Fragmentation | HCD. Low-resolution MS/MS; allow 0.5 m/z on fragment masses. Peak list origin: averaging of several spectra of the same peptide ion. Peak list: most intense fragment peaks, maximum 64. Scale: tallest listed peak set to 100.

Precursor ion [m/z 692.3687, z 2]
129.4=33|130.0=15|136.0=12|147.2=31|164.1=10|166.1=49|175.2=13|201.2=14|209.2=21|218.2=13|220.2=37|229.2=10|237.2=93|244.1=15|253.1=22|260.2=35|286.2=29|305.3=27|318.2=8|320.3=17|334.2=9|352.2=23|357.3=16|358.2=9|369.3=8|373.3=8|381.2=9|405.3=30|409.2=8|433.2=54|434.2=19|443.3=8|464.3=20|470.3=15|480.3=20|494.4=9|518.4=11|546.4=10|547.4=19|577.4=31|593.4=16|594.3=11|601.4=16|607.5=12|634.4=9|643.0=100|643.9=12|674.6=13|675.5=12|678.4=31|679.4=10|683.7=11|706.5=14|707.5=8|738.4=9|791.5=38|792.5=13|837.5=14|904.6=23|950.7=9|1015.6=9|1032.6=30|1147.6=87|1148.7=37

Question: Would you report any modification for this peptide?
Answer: Modifications to report: none.

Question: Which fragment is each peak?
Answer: 147.2 -> y1; 218.2 -> y2; 305.3 -> y3; 547.4 -> y5; 678.4 -> y6; 791.5 -> y7; 904.6 -> y8; 1032.6 -> y9; 1147.6 -> y10; 643.0 -> y11 2+; 237.2 -> b2; 352.2 -> b3; 480.3 -> b4; 593.4 -> b5; 706.5 -> b6; 837.5 -> b7; 950.7 -> b8; 201.2 -> y2-NH3; 334.2 -> b3-H2O; 209.2 -> a2; 683.7 -> precursor-H2O 2+; 679.4 -> y6 isotope; 707.5 -> b6 isotope; 792.5 -> y7 isotope; 1148.7 -> y10 isotope

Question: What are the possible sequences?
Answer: VHDQIIMLESAK
Assignment confidence: confident

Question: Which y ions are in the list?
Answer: y1, y2, y3, y5, y6, y7, y8, y9, y10 and y11.